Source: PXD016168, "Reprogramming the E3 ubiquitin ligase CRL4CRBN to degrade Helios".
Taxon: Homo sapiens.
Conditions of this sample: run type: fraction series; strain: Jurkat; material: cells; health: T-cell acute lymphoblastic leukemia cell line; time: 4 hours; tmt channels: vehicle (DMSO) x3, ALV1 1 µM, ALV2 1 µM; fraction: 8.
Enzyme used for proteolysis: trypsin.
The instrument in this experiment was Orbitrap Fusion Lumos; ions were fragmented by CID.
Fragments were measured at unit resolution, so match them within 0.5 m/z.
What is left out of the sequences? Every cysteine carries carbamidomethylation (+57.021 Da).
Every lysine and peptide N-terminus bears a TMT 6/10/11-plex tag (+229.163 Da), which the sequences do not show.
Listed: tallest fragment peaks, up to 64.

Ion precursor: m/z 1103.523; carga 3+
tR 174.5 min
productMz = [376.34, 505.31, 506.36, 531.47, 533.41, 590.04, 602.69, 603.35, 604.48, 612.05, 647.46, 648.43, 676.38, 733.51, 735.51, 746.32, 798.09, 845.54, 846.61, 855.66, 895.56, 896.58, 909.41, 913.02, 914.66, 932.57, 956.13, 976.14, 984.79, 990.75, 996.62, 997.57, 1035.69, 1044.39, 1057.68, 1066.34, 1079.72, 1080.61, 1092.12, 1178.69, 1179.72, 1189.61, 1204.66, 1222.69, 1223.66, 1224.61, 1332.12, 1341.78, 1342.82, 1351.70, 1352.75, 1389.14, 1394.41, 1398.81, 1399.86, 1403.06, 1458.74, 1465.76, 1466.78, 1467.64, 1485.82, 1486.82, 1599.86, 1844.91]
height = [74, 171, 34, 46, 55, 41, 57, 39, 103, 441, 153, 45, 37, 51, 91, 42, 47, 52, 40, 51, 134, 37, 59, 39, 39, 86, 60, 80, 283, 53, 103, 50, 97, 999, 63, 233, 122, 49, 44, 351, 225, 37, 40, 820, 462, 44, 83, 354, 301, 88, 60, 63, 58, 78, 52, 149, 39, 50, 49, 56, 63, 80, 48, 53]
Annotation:
- 376.34: y1 +K
- 505.31: y2 +E
- 604.48: y3 +V
- 735.51: y4 +M
- 895.56: y5 +C
- 996.62: y6 +T
- 1222.69: y8 +PE
- 612.05: y8++
- 1351.70: y9 +E
- 676.38: y9++
- 1465.76: y10 +N
- 733.51: y10++
- 798.09: y11++ +E
- 855.66: y12++ +D
- 956.13: y14++ +SN
- 984.79: y15++ +G
- 1066.34: y16++ +Y
- 533.41: b3 +GFV
- 647.46: b4 +N
- 845.54: b6 +PT
- 932.57: b7 +S
- 1079.72: b8 +F
- 1178.69: b9 +V
- 1341.78: b10 +Y
- 1398.81: b11 +G
- 1485.82: b12 +S
- 1599.86: b13 +N
- 1044.39: b17++
- 1403.06: b23++
- 1204.66: y8-H2O
- 914.66: b7-H2O
- 506.36: y2 iso1
- 648.43: b4 iso1
- 896.58: y5 iso1
- 997.57: y6 iso1
- 1080.61: b8 iso1
- 1179.72: b9 iso1
- 1223.66: y8 iso1
- 1342.82: b10 iso1
- 1352.75: y9 iso1
- 1399.86: b11 iso1
- 1466.78: y10 iso1
Peptide call: GFVNPTSFVYGSNDENEPETCMVEK, 99%
Molecular formula: C138[13C]8H220N32[15N]2O49S2 | Theoretical neutral mass: 3307.5419 Da | Bonds covered: 20 of 24 | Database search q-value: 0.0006 | Protein: Integrin alpha-4 (ITGA4, P13612) | Protein's organism: Homo sapiens | Specificity: one end was not made by the enzyme | Order not shown by the fragments: G1-V3, P5-T6, P18-E19